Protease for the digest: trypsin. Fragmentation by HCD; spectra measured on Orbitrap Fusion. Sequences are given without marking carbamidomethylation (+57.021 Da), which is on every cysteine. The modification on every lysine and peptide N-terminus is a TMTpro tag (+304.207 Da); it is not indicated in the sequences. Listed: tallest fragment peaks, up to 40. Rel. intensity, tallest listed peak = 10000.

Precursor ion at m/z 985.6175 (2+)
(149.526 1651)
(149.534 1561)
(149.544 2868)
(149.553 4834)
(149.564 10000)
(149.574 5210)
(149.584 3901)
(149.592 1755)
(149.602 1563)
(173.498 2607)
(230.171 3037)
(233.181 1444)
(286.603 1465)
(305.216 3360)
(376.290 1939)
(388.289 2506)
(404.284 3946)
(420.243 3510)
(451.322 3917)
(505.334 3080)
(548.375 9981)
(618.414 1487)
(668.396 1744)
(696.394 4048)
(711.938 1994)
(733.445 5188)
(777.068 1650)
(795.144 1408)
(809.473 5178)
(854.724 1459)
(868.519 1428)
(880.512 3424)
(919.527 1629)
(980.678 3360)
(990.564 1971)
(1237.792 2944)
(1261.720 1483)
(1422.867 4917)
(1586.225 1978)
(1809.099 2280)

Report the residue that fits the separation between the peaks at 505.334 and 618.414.
Observed difference: 113.080. Matching residue: leucine or isoleucine (L/I). Residue mass: 113.084.

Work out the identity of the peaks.
451.322 is y1; 548.375 is y2; 980.678 is y3; 1237.792 is y5; 404.284 is b1; 505.334 is b2; 618.414 is b3; 733.445 is b4; 919.527 is b5; 990.564 is b6; 1422.867 is b7; 711.938 is b7^2; 668.396 is y6-17^2; 376.290 is a1; 305.216 is whole tag

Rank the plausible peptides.
#1 VTLDWAKPK (confident)

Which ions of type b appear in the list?
b1, b2, b3, b4, b5, b6 and b7.

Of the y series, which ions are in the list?
y1, y2, y3 and y5.

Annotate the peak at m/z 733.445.
m/z: 733.445 | Ion: b4 | Description: the first 4 residues (VTLD), charge 1+

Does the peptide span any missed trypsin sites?
No, none.